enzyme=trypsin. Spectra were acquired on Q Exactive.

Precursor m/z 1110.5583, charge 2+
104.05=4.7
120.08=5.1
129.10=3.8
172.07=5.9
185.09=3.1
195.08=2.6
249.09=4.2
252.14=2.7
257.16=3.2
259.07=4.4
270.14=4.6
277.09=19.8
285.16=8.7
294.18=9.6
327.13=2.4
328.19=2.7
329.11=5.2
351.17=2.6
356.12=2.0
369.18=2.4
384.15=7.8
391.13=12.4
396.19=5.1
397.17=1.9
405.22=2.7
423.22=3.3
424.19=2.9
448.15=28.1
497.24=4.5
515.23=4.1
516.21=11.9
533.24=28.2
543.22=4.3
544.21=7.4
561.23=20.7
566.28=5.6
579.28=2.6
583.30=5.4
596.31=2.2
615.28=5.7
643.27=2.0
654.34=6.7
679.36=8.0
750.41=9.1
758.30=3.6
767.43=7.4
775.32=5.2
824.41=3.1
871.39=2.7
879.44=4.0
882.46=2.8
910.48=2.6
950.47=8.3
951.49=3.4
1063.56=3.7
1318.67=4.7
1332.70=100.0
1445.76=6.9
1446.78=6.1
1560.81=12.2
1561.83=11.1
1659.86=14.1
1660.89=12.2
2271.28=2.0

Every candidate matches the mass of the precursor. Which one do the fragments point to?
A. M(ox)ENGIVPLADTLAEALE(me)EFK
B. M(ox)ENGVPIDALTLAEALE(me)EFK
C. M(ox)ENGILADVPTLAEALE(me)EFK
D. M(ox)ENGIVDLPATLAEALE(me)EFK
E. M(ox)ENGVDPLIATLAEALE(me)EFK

The answer is D.

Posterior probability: 0.90
Explained peaks:
1332.70,y12
533.24,a5
448.15,b4
561.23,b5
277.09,b2
1659.86,y15
391.13,b3
1560.81,y14
294.18,y2
750.41,y6
285.16,internal-NGI
950.47,y8
679.36,y5
384.15,b4-CH4SO
544.21,b5-NH3
172.07,internal-NG
566.28,y4
583.30,internal-PATLAE
775.32,b7
120.08,immonium F
104.05,immonium M
270.14,internal-PAT
259.07,b2-H2O
543.22,b5-H2O
249.09,a2
879.44,y7
129.10,y1-H2O
1063.56,y9
758.30,b7-NH3
423.22,y3
824.41,b8-CH4SO
252.14,internal-PAT-H2O
405.22,y3-H2O
328.19,internal-IVD
871.39,b8-NH3
327.13,b3-CH4SO
643.27,b6-NH3